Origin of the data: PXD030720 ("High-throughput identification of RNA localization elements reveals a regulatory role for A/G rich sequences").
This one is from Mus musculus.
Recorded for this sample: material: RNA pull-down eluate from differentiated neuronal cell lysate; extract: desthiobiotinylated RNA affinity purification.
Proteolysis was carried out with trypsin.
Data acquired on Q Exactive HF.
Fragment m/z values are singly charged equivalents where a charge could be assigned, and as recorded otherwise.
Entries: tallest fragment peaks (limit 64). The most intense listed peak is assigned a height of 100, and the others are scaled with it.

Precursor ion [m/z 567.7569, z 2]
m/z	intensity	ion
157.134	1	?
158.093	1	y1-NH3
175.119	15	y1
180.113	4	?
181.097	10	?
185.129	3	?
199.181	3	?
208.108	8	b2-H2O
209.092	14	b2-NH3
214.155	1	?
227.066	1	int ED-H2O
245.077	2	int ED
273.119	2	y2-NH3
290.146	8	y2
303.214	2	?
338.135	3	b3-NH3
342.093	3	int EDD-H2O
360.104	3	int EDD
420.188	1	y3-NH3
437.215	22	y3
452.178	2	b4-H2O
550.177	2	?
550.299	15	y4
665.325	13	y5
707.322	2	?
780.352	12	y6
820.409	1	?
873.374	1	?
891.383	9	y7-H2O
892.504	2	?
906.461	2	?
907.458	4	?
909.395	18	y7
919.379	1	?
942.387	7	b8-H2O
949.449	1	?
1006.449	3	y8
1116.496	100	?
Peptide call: QPEDDLFDR
Reliability: near certain
PTMs: none; Calculated monoisotopic mass: 1133.4989 Da; Error: +0.3 ppm; Bonds covered: 8 of 8; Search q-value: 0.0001; Protein: DNA topoisomerase 1 (Top1, Q04750); Location: 561-569; Taxon: Mus musculus; Neutral mass: 1133.499 Da; Stretches of unproven order: none